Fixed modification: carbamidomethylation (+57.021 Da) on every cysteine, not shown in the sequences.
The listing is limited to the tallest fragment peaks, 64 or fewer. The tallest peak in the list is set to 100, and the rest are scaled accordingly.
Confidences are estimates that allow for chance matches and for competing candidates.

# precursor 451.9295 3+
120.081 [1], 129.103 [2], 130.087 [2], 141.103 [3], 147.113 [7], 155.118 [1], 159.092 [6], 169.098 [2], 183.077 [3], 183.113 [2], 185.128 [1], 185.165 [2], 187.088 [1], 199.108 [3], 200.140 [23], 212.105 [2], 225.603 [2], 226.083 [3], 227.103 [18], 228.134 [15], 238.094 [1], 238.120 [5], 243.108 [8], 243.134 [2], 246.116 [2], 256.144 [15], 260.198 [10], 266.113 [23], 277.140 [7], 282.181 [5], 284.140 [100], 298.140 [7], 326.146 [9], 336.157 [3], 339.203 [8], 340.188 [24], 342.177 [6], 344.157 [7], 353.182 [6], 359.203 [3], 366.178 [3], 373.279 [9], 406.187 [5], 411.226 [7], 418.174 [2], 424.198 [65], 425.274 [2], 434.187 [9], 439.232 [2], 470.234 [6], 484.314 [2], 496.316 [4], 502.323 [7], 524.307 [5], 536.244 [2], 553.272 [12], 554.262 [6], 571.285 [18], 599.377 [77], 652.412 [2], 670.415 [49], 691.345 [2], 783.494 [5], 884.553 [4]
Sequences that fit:
1. NINQTIAPELLK - 99%
Mods: none
Formula: C60H104N16O19
Monoisotopic mass: 1352.7664 Da
Matched intensity: 49%
Backbone bonds with an ion: 10 of 11
Measured neutral mass: 1352.767 Da
Ion assignments: 147.11 y1; 260.20 y2; 373.28 y3; 502.32 y4; 599.38 y5; 670.42 y6; 783.49 y7; 884.55 y8; 228.13 b2; 342.18 b3; 470.23 b4; 571.29 b5; 129.10 y1-H2O; 130.09 y1-NH3; 484.31 y4-H2O; 652.41 y6-H2O; 553.27 b5-H2O; 554.26 b5-NH3; 200.14 a2; 282.18 internal IAP; 298.14 internal APE; 326.15 internal NQT-H2O; 340.19 internal PEL; 344.16 internal NQT; 411.23 internal IAPE

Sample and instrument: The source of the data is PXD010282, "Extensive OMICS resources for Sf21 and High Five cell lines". Species in the dataset: Spodoptera frugiperda and Trichoplusia ni. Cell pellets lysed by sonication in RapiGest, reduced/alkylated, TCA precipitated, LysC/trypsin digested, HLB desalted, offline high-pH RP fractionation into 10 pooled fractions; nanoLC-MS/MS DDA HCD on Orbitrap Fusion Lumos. Experimental condition: strain: High Five; material: cells; extract: tryptic peptides, high pH reversed-phase prefractionated; method: MaxQuant Andromeda peak list, HCD FTMS. Proteins were subjected to digestion with trypsin. Where isotope peaks gave a fragment's charge, it was converted to its singly charged m/z.